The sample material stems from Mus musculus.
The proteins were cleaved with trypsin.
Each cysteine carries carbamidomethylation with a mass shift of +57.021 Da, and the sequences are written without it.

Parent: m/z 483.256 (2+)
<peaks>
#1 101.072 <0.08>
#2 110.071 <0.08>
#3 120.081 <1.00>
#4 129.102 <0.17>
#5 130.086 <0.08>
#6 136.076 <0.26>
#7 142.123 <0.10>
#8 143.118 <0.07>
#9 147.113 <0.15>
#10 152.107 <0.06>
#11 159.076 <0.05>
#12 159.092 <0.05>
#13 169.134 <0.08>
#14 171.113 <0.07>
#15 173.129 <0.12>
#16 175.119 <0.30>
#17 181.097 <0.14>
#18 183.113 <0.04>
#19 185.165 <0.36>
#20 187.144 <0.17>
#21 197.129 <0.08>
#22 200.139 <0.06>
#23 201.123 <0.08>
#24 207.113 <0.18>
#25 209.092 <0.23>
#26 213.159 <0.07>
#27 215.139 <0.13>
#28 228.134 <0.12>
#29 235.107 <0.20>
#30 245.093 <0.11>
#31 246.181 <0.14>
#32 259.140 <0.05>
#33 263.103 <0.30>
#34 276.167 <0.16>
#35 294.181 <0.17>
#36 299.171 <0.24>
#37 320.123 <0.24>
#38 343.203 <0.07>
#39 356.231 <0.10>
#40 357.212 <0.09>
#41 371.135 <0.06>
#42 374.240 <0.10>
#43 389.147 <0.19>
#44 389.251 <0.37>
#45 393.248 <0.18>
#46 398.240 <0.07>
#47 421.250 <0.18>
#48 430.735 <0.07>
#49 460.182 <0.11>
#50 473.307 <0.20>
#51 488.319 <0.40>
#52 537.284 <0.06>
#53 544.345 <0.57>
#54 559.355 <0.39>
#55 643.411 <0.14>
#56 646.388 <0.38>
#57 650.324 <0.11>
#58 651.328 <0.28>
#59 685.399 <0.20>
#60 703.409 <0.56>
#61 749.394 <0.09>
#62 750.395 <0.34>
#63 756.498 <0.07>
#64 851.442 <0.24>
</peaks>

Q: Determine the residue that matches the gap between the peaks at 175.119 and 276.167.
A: The residue matching the gap of 101.048 is threonine (T), residue mass 101.048.

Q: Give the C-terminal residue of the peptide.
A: Arginine, written R.

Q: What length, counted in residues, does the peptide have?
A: Number of residues: 8.

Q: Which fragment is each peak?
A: y1 = 175.119, y2 = 276.167, y3 = 389.251, y5 = 646.388, y6 = 703.409, b2 = 263.103, b3 = 320.123, y2-NH3 = 259.140, y6-H2O = 685.399, y6-H2O^2 = 343.203, b2-H2O = 245.093, a2 = 235.107, Imm-F = 120.081

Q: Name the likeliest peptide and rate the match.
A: DFGEKLTR, 0.95

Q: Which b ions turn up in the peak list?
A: b2 and b3.

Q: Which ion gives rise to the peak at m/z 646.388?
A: The m/z 646.388 peak is y5, meaning the last 5 residues (EKLTR), charge 1+.

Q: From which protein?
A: E3 ubiquitin-protein ligase TRIM32 (Trim32, Q8CH72), residues 149 to 156.

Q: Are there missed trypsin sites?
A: Count: 1. Location: after K5.